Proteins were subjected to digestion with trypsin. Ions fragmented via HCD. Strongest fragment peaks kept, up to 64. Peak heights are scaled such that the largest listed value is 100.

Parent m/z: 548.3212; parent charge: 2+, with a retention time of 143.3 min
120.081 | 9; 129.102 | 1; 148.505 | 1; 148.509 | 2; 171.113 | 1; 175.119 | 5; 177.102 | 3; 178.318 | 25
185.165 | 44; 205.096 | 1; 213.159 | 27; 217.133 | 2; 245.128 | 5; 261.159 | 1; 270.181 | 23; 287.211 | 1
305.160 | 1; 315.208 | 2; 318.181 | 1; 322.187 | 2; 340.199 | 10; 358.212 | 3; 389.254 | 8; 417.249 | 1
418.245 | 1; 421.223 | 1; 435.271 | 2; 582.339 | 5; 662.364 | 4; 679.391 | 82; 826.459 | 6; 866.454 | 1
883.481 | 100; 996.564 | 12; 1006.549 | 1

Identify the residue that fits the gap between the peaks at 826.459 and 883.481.
That is a gap of 57.022, so it matches glycine (G) (residue mass 57.021).

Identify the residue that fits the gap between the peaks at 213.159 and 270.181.
Measured gap 57.022 versus residue mass 57.021: a match to glycine (G).

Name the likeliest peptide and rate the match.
{"VLGFPFIFR": "very high, 99%"}

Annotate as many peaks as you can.
120.081 F immonium, 171.113 int. LG, 175.119 y1, 177.102 int. GF-CO, 185.165 a2, 205.096 int. GF, 213.159 b2, 217.133 int. FP-CO, 245.128 int. FP, 261.159 int. FI, 270.181 b3, 305.160 y2-NH3, 318.181 int. LGF, 322.187 y2, 340.199 y5(2+), 358.212 int. PFI, 389.254 a4, 417.249 b4, 418.245 y3-NH3, 435.271 y3, 582.339 y4, 662.364 y5-NH3, 679.391 y5, 826.459 y6, 866.454 y7-NH3, 883.481 y7, 996.564 y8

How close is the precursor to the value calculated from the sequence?
The m/z should be 548.3211 in theory, so the error is +0.1 ppm.

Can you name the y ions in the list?
y1, y2, y3, y4, y5, y6, y7 and y8.

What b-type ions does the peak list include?
b2, b3 and b4.

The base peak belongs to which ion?
m/z 883.481 corresponds to y7, i.e. the last 7 residues (GFPFIFR), charge 1+.